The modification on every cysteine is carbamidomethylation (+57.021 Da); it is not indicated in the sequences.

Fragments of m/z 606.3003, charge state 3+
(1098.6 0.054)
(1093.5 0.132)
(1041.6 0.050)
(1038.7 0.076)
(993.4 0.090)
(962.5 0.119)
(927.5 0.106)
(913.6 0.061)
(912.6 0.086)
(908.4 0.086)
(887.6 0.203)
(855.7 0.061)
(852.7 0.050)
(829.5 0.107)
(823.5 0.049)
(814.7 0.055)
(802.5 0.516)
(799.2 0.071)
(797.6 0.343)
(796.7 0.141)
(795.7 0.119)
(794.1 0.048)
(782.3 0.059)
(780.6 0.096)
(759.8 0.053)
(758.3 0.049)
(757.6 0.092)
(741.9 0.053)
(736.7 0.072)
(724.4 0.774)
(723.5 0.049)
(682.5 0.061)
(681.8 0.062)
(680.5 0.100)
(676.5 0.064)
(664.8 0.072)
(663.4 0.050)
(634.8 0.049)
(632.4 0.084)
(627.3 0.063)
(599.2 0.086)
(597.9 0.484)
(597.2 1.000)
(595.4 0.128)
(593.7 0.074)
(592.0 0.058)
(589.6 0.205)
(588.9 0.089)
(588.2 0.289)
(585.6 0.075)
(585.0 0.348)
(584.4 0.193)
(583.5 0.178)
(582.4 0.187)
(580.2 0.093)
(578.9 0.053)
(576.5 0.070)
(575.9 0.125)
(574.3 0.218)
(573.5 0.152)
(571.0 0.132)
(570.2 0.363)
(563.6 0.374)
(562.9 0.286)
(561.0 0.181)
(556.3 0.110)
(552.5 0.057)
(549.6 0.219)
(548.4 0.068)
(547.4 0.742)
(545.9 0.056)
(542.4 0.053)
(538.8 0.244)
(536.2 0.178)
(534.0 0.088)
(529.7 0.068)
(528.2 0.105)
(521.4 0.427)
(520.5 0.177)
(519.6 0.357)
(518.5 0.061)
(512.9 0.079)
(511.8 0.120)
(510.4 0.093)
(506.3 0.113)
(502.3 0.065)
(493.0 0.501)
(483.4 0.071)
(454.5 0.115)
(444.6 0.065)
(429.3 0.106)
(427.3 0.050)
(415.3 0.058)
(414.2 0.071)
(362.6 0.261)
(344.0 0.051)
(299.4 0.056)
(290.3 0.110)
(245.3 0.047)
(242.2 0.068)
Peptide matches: {"NVLGHMQQGGAPSPFDR[+6.0201]": "near certain, 99%"}
Formula: C71[13C]6H119N25O24S
Theoretical neutral mass: 1815.8782 Da
Mass error: +0.5 ppm
Explained intensity: 22%
Bond coverage: 8 of 16
Measured neutral mass: 1815.879 Da
Residues the ladder does not order: N1-V2, L3-H5, M6-Q7, S13-R17
Ion assignments: b9++ 483.4, b10++ 511.8, y10++ 519.6, b5 521.4, b11++ 547.4, y5 627.3, y6 724.4, b7 780.6, y15++ 802.5, b8 908.4, b11 1093.5

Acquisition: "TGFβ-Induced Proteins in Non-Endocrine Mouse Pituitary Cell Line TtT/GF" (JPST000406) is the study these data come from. The sample analysed here came from Mus musculus. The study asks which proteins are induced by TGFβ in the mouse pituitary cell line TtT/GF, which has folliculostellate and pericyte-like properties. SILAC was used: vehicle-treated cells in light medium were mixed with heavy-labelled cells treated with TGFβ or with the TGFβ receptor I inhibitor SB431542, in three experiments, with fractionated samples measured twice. Conditions of this sample: strain: TtT/GF; material: cultured cells; silac mix: vehicle (light) and TGFβ (heavy); fraction: fraction 13. Cleaved with trypsin. The instrument was LTQ Orbitrap. Fragment m/z values are accurate only to about 0.5.